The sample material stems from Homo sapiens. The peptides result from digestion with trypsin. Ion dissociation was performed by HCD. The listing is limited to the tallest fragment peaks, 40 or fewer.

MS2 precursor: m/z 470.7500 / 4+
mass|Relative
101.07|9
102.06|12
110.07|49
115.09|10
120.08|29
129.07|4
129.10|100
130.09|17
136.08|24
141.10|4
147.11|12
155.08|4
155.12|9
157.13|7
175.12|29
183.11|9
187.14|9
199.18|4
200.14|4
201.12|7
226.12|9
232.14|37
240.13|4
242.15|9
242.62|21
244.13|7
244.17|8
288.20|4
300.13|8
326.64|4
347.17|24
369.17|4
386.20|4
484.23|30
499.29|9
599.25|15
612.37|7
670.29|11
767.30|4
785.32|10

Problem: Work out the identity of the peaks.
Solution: {"y1": 175.12, "y2": 232.14, "y3": 347.17, "y4": 484.23, "y4^2": 242.62, "y5": 599.25, "y5^2": 300.13, "y6": 670.29, "y7": 785.32, "b2": 200.14, "b4": 386.20, "y6-H2O^2": 326.64, "y7-H2O": 767.30, "b2-NH3": 183.11, "b4-NH3": 369.17, "internal IQ": 242.15, "internal DK": 244.13, "immonium Q": 101.07, "immonium H": 110.07}

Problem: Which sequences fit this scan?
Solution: KAADKLIQNLDAN(+0.98)HDGR 0.90